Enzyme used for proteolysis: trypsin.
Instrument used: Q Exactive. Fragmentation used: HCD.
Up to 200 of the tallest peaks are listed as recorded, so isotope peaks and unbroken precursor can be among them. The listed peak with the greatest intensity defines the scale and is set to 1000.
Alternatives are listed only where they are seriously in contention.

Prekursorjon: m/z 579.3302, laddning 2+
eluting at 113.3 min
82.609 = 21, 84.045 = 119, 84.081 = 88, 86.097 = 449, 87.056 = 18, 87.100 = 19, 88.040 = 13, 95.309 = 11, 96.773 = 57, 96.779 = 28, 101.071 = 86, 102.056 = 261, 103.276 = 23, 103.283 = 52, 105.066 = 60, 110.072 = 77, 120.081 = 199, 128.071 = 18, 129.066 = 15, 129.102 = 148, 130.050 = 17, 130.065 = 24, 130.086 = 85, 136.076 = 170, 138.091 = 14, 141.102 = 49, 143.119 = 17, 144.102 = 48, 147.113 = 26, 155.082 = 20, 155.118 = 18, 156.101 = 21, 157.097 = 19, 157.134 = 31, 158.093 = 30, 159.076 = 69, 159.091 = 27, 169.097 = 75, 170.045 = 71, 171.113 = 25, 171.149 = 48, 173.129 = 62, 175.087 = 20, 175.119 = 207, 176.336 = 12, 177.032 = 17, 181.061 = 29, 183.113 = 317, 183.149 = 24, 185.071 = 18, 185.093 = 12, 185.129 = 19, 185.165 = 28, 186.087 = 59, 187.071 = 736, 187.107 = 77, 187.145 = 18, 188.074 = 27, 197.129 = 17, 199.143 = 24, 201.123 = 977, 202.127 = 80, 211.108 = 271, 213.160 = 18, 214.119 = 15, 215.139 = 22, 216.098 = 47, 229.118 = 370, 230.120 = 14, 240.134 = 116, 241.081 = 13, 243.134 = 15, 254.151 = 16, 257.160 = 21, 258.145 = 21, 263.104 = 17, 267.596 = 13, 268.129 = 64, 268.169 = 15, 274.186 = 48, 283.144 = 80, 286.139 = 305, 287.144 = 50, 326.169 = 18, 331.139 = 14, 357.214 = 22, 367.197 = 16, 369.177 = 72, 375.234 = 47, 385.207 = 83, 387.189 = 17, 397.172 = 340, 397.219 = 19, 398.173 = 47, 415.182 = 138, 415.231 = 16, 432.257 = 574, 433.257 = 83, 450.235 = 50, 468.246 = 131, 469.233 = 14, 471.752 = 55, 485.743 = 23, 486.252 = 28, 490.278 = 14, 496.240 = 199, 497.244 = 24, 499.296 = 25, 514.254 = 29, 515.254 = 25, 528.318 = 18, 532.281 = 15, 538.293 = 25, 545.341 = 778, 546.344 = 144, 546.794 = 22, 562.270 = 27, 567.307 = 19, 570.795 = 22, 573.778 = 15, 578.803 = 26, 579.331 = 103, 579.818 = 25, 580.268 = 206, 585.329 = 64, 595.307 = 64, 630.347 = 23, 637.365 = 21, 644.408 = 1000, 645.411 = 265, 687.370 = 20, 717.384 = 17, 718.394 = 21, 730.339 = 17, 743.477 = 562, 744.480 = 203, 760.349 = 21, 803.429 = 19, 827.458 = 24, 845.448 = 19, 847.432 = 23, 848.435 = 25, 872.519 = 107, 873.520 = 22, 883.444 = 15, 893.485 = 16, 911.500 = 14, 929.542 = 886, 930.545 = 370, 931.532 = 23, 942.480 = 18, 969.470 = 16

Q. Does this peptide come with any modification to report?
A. Negative.

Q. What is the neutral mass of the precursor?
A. Neutral mass: 1156.646 Da; formula: (m/z − 1.00728) × 2.

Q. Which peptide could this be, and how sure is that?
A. {"EVGEVVLGTVR": "99%"}

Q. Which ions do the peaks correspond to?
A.
| m/z | ion |
|---|---|
| 84.045 | imm. E-18 |
| 86.097 | imm. L/I |
| 87.100 | imm. L/I+i |
| 102.056 | a1 |
| 129.102 | int. VG-28 |
| 143.119 | int. LG-28 |
| 157.097 | int. VG |
| 158.093 | y1-17 |
| 159.076 | int. GT |
| 171.113 | int. LG |
| 171.149 | int. VV-28 |
| 175.119 | y1 |
| 185.165 | int. VL-28 |
| 187.071 | int. GE |
| 188.074 | int. GE+i |
| 199.143 | int. VV |
| 201.123 | a2 |
| 202.127 | a2+i |
| 211.108 | b2-18 |
| 213.160 | int. VL |
| 229.118 | b2 |
| 230.120 | b2+i |
| 257.160 | y2-17 |
| 258.145 | a3 |
| 268.129 | b3-18 |
| 274.186 | y2 |
| 286.139 | b3 |
| 287.144 | b3+i |
| 375.234 | y3 |
| 385.207 | int. VGEV |
| 387.189 | a4 |
| 397.172 | b4-18 |
| 398.173 | b4-18+i |
| 415.182 | b4 |
| 415.231 | y4-17 |
| 432.257 | y4 |
| 433.257 | y4+i |
| 486.252 | a5 |
| 496.240 | b5-18 |
| 497.244 | b5-18+i |
| 514.254 | b5 |
| 528.318 | y5-17 |
| 545.341 | y5 |
| 546.344 | y5+i |
| 579.331 | p^2 |
| 595.307 | b6-18 |
| 644.408 | y6 |
| 645.411 | y6+i |
| 743.477 | y7 |
| 744.480 | y7+i |
| 872.519 | y8 |
| 873.520 | y8+i |
| 929.542 | y9 |
| 930.545 | y9+i |

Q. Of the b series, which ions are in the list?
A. b2, b3, b4 and b5.

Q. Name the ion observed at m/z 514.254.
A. Identity of m/z 514.254: b5 - the first 5 residues (EVGEV), charge 1+.

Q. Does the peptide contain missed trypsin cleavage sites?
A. Missed sites: 0.